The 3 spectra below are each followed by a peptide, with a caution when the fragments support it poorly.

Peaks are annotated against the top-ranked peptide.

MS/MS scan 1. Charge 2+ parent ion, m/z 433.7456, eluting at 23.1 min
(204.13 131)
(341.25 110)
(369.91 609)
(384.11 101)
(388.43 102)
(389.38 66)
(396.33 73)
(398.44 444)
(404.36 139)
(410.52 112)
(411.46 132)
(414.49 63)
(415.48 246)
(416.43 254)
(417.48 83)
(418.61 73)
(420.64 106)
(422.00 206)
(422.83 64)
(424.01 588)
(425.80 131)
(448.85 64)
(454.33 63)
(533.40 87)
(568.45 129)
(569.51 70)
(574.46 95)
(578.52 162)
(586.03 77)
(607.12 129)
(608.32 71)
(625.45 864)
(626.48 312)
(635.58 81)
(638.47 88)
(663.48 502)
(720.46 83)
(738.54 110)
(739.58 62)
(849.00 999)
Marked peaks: 625.45 (y6+); 369.91 (y7++); 663.48 (b7+); 398.44 (y8++); 626.48 (y6+ iso1); 204.13 (y2+); 568.45 (y5+); 341.25 (y3+); 738.54 (y7+); 720.46 (b8+); 396.33 (b5-NH3+); 454.33 (y4+); 739.58 (y7+ iso1)
Potential peptides:
#1 AGIGNIHGK, probability 99%
Mods: none
Molecular formula: C37H63N13O11
Monoisotopic mass: 865.4770 Da
Error: -0.4 ppm
Termini: one end was not made by the enzyme

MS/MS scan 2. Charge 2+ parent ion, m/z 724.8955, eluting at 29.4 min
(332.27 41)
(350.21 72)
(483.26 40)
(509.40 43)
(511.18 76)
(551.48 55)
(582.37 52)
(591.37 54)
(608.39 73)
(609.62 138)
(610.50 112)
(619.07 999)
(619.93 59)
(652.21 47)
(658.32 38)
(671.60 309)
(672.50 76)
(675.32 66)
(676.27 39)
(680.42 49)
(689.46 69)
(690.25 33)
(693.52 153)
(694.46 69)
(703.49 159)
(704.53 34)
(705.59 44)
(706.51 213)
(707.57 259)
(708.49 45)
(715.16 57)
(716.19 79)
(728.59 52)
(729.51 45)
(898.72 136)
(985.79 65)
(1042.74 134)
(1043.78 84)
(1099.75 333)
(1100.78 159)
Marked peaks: 619.07 (y12++); 1099.75 (y11+); 1100.78 (y11+ iso1); 703.49 (b8-H2O+); 693.52 (a8+); 898.72 (y8+); 1042.74 (y10+); 1043.78 (y10+ iso1); 716.19 (precursor-H2O++); 608.39 (b7+); 350.21 (b3+); 985.79 (y9+); 551.48 (b6+); 728.59 (y6+); 332.27 (b3-H2O+); 704.53 (b8-H2O+ iso1)
Potential peptides:
#1 VLHGGSGIPQEQVK, probability 99%
Mods: none
Molecular formula: C63H105N19O20
Monoisotopic mass: 1447.7783 Da
Error: -1.3 ppm
Termini: one end was not made by the enzyme

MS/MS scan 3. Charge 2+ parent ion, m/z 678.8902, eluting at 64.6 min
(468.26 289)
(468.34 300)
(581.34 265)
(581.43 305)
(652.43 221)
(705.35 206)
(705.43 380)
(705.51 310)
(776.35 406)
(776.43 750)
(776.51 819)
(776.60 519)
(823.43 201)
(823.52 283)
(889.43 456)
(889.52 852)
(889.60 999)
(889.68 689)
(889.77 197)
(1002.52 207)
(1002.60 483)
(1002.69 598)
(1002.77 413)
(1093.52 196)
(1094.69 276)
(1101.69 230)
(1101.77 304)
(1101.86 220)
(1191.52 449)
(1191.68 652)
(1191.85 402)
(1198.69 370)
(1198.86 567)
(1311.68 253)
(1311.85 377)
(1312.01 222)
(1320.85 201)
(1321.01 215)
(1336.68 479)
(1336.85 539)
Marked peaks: 889.60 (y9+); 776.51 (y8+); 1002.69 (y10+); 1198.86 (y12+); 705.43 (y7+); 581.43 (b5+); 1101.77 (y11+); 468.34 (b4+); 652.43 (b6+)
Potential peptides:
#1 (cam)-TPVIIATSEGAIK, probability 75%

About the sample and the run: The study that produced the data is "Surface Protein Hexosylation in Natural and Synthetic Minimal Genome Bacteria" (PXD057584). Species listed for the study: Mycoplasmoides genitalium G37 and Mycoplasma mycoides subsp. capri str. GM12. The protease used was trypsin. The mass spectrometer was LTQ Orbitrap Velos Pro. MS2 resolution: low (0.5 m/z tolerance).